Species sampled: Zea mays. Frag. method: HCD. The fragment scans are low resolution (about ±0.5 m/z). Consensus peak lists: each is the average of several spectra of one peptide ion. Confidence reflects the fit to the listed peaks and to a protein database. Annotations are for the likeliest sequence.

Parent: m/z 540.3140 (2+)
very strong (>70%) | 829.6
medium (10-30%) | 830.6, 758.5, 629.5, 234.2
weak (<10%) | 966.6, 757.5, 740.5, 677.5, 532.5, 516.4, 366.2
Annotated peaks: y4 516.4, y5 629.5, y6 758.5, y7 829.6, y8 966.6, b6 677.5, y6-H2O 740.5, b2-NH3 234.2, y7 13C 830.6
Peptide: LHAEILDLR
ID confidence: 99%
Bonds covered: 6 of 8